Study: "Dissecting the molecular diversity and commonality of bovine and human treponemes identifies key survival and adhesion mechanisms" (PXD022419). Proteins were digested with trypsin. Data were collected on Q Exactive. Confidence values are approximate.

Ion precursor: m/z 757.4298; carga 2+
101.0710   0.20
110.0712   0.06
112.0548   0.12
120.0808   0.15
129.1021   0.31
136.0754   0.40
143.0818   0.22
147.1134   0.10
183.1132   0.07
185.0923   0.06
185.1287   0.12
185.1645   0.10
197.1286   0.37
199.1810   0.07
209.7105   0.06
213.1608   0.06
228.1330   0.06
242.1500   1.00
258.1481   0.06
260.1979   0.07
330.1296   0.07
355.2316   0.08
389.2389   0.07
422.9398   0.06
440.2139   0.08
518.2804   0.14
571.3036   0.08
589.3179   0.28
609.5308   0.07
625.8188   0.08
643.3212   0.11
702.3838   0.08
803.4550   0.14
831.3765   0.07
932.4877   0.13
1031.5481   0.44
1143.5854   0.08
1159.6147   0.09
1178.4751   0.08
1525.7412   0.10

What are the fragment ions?
- 101.0710: Imm-Q
- 129.1021: y1-H2O
- 143.0818: b2
- 147.1134: y1
- 185.1287: int. IA
- 185.1645: int. VI-CO
- 213.1608: int. VI
- 228.1330: int. QV
- 242.1500: b3
- 260.1979: y2
- 330.1296: int. AEE
- 355.2316: b4
- 389.2389: y3
- 518.2804: y4
- 571.3036: y5-H2O
- 589.3179: y5
- 803.4550: y7
- 932.4877: y8
- 1031.5481: y9
- 1159.6147: y10

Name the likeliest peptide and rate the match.
AAVIQVETIAEELK, near certain, 99%

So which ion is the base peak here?
m/z 242.1500 represents b3, namely the first 3 residues (AAV), charge 1+.